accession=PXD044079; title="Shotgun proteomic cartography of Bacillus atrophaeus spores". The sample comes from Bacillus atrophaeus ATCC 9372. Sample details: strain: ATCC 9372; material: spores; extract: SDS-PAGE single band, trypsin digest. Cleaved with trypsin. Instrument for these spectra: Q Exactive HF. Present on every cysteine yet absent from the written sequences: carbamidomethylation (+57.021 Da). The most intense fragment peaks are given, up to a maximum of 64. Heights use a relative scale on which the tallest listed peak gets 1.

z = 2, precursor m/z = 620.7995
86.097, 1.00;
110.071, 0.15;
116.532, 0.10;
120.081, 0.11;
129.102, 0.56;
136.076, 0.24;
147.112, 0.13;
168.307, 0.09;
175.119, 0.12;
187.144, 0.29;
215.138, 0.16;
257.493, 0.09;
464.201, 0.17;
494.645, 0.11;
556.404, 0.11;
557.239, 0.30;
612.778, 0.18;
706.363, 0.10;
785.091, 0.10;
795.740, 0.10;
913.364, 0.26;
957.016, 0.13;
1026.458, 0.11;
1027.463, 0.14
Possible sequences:
- ITIDSATM(ox)MNK (low)
- ITIDSATMM(ox)NK (very low)
Source protein: 1-deoxy-D-xylulose 5-phosphate reductoisomerase (dxr, A0ABM5LWK5); Location: 206-216; Protein's organism: Bacillus atrophaeus
Fragment assignments for the leading candidate: {"86.097": "immonium L/I", "129.102": "y1-H2O", "147.112": "y1", "187.144": "a2", "215.138": "b2", "913.364": "y8", "1026.458": "y9", "1027.463": "y9 13C"}